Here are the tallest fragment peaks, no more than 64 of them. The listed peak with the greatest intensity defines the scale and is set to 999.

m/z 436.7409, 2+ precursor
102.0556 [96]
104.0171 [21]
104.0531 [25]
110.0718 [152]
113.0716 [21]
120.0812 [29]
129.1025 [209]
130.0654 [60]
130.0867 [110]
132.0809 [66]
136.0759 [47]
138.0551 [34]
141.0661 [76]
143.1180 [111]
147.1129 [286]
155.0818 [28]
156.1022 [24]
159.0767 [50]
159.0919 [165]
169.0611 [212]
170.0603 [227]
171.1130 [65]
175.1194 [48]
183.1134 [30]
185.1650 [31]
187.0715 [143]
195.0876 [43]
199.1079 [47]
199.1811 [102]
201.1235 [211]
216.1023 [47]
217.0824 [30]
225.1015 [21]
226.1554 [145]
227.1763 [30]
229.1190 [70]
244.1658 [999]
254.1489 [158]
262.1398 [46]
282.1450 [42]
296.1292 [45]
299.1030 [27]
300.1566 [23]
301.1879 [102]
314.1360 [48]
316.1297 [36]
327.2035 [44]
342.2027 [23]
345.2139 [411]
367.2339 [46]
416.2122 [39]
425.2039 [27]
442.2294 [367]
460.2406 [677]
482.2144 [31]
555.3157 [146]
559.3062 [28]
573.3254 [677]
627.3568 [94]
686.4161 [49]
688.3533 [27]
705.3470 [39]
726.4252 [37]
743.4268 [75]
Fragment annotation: 147.1129: y1 +K; 244.1658: y2 +P; 345.2139: y3 +T; 460.2406: y4 +D; 573.3254: y5 +L; 743.4268: y7 +GL; 187.0715: b2 +EG; 300.1566: b3 +L; 129.1025: y1-H2O; 130.0867: y1-NH3; 226.1554: y2-H2O; 327.2035: y3-H2O; 442.2294: y4-H2O; 555.3157: y5-H2O; 169.0611: b2-H2O; 282.1450: b3-H2O; 102.0556: a1; 159.0767: a2; 143.1180: int. GL-CO; 171.1130: int. GL; 199.1079: int. TP; 199.1811: int. LL-CO; 201.1235: int. LD-CO; 217.0824: int. DT; 227.1763: int. LL; 229.1190: int. LD; 314.1360: int. DTP; 342.2027: int. LLD
Peptide call: EGLLDTPK (99%)
Mods: none; Calculated monoisotopic mass: 871.4651 Da; Share of listed intensity explained: 73%; Protein match: GTP cyclohydrolase 1 (folE, P19465); Residues: 27-34; Species: Bacillus subtilis

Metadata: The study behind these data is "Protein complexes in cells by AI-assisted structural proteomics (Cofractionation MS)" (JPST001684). Sample origin: Bacillus subtilis subsp. subtilis str. 168. Recorded for this sample: strain: 168. Proteins were digested with trypsin. The spectra were recorded on Q Exactive.